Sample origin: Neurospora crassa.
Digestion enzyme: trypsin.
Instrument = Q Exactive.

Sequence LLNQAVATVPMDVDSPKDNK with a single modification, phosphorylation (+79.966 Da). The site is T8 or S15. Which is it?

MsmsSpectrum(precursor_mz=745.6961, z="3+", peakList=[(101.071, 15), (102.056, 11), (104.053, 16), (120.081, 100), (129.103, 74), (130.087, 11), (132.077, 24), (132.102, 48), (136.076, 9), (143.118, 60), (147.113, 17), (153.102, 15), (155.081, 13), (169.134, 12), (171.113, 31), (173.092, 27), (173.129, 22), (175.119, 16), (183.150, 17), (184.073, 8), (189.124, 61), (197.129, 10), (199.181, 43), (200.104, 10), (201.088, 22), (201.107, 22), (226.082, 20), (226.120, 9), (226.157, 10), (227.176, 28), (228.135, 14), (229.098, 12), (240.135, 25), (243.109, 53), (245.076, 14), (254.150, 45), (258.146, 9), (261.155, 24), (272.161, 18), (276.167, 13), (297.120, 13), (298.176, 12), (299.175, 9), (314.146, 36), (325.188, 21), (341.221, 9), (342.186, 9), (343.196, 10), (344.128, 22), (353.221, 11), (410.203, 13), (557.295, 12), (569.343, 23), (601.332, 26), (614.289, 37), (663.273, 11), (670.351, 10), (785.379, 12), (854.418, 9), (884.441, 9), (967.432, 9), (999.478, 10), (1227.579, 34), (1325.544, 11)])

Looking at y11++ at 663.273 and y11 at 1325.544, the match is with S15, not with T8. Site: S15. Peptide: LLNQAVATVPMDVDS[Phospho]PKDNK.

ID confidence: confident, 99%
Fragment annotation:
mz,ion
101.07,immonium Q
104.05,immonium M
129.10,y1-H2O
130.09,y1-NH3
147.11,y1
199.18,a2
227.18,b2
254.15,int(VAT-H2O)
261.16,y2
272.16,int(VAT)
298.18,int(TVP)
314.15,int(NQA)
341.22,b3
343.20,int(AVAT)
344.13,int(PMD)
601.33,y5
614.29,y11-H3PO4++
663.27,y11++
670.35,y6-H3PO4
785.38,y7-H3PO4
884.44,y8-H3PO4
999.48,y9-H3PO4
1227.58,y11-H3PO4
1325.54,y11